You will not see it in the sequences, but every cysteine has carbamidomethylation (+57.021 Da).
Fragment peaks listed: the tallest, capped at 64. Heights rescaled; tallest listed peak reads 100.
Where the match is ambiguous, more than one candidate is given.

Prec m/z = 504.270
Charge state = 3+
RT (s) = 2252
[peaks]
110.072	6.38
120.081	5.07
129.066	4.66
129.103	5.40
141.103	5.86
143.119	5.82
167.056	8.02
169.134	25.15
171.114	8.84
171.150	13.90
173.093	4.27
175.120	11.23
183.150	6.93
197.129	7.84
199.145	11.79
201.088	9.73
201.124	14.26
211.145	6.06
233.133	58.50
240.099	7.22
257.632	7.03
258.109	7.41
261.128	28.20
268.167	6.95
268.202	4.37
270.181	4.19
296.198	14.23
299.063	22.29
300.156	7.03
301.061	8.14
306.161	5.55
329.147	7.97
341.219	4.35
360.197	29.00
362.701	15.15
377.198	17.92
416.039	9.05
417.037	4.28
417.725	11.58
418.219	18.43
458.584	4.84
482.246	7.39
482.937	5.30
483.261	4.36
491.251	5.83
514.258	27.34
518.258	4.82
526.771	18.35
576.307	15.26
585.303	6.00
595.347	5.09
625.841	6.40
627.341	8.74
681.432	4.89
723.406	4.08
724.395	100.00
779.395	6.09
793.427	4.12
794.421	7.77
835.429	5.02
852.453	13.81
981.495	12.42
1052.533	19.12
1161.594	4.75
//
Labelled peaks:
y1 175.120
y2 306.161
y3 377.198
y4 514.258
y4^2+ 257.632
y5 627.341
y6 724.395
y6^2+ 362.701
y7 852.453
y8 981.495
y8^2+ 491.251
y9 1052.533
y9^2+ 526.771
y10^2+ 576.307
y11^2+ 625.841
b2 261.128
b3 360.197
y7-NH3 835.429
y7-NH3^2+ 418.219
y8-H2O^2+ 482.246
y9-NH3^2+ 518.258
b2-CH4SO 197.129
b3-CH4SO 296.198
b6-CH4SO 595.347
b7-CH4SO 723.406
a2 233.133
prec-CH4SO^3+ 482.937
int. VA-CO 143.119
int. VA 171.114
int. VV-CO 171.150
int. AE-CO 173.093
int. PL-CO 183.150
int. VV 199.145
int. AE 201.088
int. PL 211.145
int. EQ-H2O 240.099
int. EQ 258.109
int. VVA 270.181
int. VAE 300.156
int. AEQ 329.147
immonium H 110.072
Sequences that fit: {"M[Oxidation]LVVAEQPLHAMR": "99%"}
PTMs: oxidation on M1
Taxon: Homo sapiens
Measured neutral mass: 1509.788 Da
Residues whose order the peaks leave open: M1-L2

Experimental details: Sample organism: Homo sapiens. Proteolysis: trypsin. The peptide ions were fragmented by HCD.